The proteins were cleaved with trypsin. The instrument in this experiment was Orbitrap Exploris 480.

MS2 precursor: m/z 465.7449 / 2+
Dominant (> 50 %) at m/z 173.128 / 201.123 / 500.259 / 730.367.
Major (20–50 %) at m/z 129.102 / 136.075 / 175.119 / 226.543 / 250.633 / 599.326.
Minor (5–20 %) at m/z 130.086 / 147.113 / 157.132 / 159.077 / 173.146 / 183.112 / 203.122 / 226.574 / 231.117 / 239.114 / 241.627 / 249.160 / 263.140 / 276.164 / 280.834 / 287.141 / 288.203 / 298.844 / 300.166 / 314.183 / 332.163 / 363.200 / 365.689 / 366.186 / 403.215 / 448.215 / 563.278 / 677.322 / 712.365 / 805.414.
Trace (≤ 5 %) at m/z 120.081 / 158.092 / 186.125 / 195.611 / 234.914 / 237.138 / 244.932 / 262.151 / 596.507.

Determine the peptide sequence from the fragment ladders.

The precursor ion at m/z 465.7449 carries charge 2+, so its neutral mass is 929.475 Da.

y ladder (C-terminus first), start = water + proton (19.018):
y1 175.119: +156.101 = R
y2 262.151: +87.032 = S
y3 363.200: +101.049 = T
y4 500.259: +137.059 = H
y5 599.326: +99.067 = V
y6 730.367: +131.041 = M
End of the y ladder to MH+: 200.12 = a gap (could be L/I + S, or T + V, in either order)

Here is the b series, read from the N-terminus and starting from a proton (1.007):
b2 201.123: +200.116 = a gap (could be L/I + S, or T + V, in either order)
b3 332.163: +131.040 = M

Together the steps give (200.116 Da)MVHTSR, with each open stretch written as its mass.

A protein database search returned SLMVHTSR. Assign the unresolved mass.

200.116: SL, 200.116 by calculation
Total: 929.475 Da calculated, 929.475 Da from the precursor.

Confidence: 99%
Marked peaks: 158.092 (y1-NH3) | 173.128 (a2) | 175.119 (y1) | 183.112 (b2-H2O) | 201.123 (b2) | 203.122 (int(MV-CO)) | 231.117 (int(MV)) | 239.114 (int(HT)) | 241.627 (y4-H2O²⁺) | 250.633 (y4²⁺) | 262.151 (y2) | 300.166 (y5²⁺) | 332.163 (b3) | 363.200 (y3) | 365.689 (y6²⁺) | 500.259 (y4) | 599.326 (y5) | 730.367 (y6)